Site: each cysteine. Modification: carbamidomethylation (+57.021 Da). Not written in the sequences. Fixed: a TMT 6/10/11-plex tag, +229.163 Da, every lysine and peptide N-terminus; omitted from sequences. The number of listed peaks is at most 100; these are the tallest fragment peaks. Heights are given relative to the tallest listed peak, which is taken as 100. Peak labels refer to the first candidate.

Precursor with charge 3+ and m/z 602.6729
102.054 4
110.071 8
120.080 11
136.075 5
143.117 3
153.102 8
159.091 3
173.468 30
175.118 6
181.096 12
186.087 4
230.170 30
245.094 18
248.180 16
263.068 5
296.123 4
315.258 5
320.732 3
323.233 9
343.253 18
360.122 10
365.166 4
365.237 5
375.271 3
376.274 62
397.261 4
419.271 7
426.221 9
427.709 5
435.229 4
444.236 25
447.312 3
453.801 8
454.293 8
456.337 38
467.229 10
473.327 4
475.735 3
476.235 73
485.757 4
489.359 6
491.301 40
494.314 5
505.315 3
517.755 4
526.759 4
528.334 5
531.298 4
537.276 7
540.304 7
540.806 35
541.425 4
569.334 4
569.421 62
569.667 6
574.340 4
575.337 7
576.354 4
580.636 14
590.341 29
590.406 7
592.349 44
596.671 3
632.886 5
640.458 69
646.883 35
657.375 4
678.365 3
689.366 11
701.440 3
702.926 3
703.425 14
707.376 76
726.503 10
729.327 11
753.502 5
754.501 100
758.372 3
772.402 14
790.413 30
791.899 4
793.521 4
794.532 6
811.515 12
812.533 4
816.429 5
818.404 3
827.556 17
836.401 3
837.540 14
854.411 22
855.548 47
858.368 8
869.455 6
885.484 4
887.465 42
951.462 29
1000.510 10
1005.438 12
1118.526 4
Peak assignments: b5 = 754.501, y4 = 707.376, y6^2 = 476.235, b4 = 640.458, y1 = 376.274, b3 = 569.421, b6 = 855.548, y3 = 592.349, y6-64 = 887.465, y2 = 491.301, b2 = 456.337, whole tag = 230.170, y5-64 = 790.413, y6 = 951.462, y6-64^2 = 444.236, y5 = 854.411, b1 = 343.253, internal-PM[+15.9949] = 245.094, a6 = 827.556, b6-18 = 837.540, y4-18 = 689.366, a5 = 726.503, y6-18^2 = 467.229, internal-PM[+15.9949]D = 360.122, a1 = 315.258, y5^2 = 427.709, internal-M[+15.9949]D = 263.068, y7-18^2 = 517.755, y7^2 = 526.759, internal-AN = 186.087, y3-18 = 574.340, a3 = 541.425, p-18^3 = 596.671, y5-18 = 836.401
Possible sequences:
1) ILIANTPM[+15.9949]DTDK (confidence 99%)
PTMs: oxidation on M8 | Precursor mass error: -2.3 ppm | Explained intensity: 65% | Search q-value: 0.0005 | Order not shown by the fragments: none

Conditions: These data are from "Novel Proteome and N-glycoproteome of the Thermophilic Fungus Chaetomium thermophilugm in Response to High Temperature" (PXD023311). Species of origin: Thermochaetoides thermophila. Recorded for this sample: strain: CGMCC 3.17990; material: mycelium; medium: CCM medium; time: 3 days growth; temperature: 30, 50 and 55 °C mixed in one TMT set; fraction: 2. Cleavage enzyme: trypsin. Instrument: Q Exactive Plus; fragmentation: HCD.